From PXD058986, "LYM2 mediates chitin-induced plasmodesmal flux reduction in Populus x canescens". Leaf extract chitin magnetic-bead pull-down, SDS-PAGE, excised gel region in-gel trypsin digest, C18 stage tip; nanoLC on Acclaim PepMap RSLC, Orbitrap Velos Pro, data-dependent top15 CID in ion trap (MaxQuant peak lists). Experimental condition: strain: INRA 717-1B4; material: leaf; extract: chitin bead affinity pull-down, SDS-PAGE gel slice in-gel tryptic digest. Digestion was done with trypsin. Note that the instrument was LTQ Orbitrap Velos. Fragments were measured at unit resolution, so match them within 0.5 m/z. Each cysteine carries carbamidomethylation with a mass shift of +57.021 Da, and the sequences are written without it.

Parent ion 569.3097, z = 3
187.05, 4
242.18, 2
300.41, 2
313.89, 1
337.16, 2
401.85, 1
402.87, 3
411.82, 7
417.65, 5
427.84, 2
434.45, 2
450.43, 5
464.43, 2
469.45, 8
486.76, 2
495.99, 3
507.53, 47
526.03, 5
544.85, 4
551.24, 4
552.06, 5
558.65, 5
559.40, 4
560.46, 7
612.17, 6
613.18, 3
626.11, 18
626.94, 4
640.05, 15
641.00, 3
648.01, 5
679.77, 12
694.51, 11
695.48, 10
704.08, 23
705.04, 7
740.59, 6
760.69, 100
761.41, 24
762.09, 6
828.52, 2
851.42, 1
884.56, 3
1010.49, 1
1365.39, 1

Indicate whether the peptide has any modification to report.
The answer is no.

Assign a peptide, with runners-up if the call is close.
SVLQEVLDEKDKFR [0.99]

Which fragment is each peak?
450.43 -> y3+ +KFR; 411.82 -> y6++ +EKD; 469.45 -> y7++ +D; 526.03 -> y8++ +L; 640.05 -> y10++ +EV; 704.08 -> y11++ +Q; 760.69 -> y12++ +L; 187.05 -> b2+ +SV; 300.41 -> b3+ +L; 884.56 -> b8+; 507.53 -> b9++ or y12+++

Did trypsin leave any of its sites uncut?
After K10 and K12; 2 in total.

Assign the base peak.
Ion: y12++. m/z: 760.69. Corresponds to the last 12 residues (LQEVLDEKDKFR), charge 2+.

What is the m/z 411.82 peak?
The annotation at m/z 411.82 is y6++, which stands for the last 6 residues (EKDKFR), charge 2+.

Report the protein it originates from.
Translation initiation factor eIF2B subunit gamma (POPTR_009G066400, B9HNK0, Populus trichocarpa), residues 218 to 231 (shared; other genes: 2).